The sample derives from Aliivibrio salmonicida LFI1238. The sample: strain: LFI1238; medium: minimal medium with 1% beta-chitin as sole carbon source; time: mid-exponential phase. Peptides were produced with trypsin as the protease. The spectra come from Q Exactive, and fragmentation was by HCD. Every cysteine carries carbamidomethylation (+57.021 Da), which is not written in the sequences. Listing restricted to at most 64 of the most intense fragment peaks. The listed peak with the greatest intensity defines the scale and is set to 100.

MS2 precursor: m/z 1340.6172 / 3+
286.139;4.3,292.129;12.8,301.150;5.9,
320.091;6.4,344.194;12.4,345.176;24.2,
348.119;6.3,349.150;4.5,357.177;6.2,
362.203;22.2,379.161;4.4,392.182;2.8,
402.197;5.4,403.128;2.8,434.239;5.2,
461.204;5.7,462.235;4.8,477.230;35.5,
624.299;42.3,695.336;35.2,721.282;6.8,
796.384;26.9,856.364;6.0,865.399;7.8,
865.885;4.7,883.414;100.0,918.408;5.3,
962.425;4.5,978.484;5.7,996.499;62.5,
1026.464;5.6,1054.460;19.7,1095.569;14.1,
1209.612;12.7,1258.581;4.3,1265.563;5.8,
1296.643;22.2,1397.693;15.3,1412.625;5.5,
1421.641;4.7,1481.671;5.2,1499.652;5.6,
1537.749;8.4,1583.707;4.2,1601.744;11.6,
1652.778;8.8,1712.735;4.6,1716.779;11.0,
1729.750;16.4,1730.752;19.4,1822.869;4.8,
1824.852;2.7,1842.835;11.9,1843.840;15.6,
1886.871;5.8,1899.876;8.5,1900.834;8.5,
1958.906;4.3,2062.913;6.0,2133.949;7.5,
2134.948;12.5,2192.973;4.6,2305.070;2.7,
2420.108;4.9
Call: IDYSYQFHPNFSTEIGYAGIDGM[Oxidation]TSNVISTAFDQSK (99%)
Precursor error: +2.2 ppm
Explained intensity: 87%
Bond coverage: 23 of 35
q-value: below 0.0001
From protein: Outer membrane protein (VSAL_I3038, B6EHE3)
Neutral mass: 4018.830 Da
Labelled peaks:
883.414	y8
996.499	y9
624.299	y5
477.230	y4
695.336	y6
796.384	y7
345.176	y3-17
362.203	y3
1296.643	y12
1054.460	b8
1730.752	b14 13C
1729.750	b14
1843.840	b15 13C
1397.693	y13
1095.569	y10
292.129	internal YQ
1209.612	y11
2134.948	b18 13C
344.194	y3-18
1842.835	b15
1601.744	y15
1716.779	y16
1652.778	y16-64
1537.749	y15-64
865.399	y8-18
2133.949	b18
320.091	internal DGM[Oxidation]
357.177	internal AGID
2062.913	b17
301.150	internal SNV
1265.563	b10
1886.871	y18
461.204	b4-18
978.484	y9-18
1026.464	a8
1499.652	b12
1412.625	b11
402.197	internal TSNV
2420.108	y23
1712.735	b14-17
349.150	internal NFS
379.161	internal SYQ
286.139	internal GID
392.182	b3